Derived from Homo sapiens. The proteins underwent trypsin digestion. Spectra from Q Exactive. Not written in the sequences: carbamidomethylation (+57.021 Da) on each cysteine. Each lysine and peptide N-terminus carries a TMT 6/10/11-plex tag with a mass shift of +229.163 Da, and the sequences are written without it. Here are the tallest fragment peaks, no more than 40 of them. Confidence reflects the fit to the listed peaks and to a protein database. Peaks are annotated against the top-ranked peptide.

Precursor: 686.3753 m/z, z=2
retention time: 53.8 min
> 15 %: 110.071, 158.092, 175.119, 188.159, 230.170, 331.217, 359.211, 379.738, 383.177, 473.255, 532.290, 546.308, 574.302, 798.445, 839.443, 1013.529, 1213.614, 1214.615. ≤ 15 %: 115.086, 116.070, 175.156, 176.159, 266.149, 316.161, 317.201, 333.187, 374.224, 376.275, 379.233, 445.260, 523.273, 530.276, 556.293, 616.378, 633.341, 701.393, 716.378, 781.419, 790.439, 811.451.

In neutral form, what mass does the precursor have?
The m/z less the proton mass (1.00728), all multiplied by 2, is 1370.736 Da.

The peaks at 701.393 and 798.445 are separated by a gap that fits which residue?
The separation is 97.052, consistent with proline (P) at residue mass 97.053.

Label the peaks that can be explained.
[(230.170, "tag ion"), (175.119, "y1"), (798.445, "y8"), (574.302, "b3"), (473.255, "b2"), (546.308, "a3"), (359.211, "b1"), (839.443, "b6"), (331.217, "a1"), (158.092, "y1-NH3"), (1013.529, "y10"), (781.419, "y8-NH3"), (379.233, "internal PPAL"), (701.393, "y7"), (333.187, "y3"), (556.293, "b3-H2O"), (266.149, "internal PPA"), (811.451, "a6"), (316.161, "y3-NH3"), (445.260, "a2")]

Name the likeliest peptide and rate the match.
ENTPPALSGTR
Posterior probability: 99%

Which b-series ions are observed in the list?
b1, b2, b3 and b6.

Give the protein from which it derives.
Ribonucleoside-diphosphate reductase subunit M2 (RRM2, P31350), residues 31 to 41.

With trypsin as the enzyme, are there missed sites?
It has none.

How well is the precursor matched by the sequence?
The computed m/z is 686.3751; the error is therefore +0.3 ppm.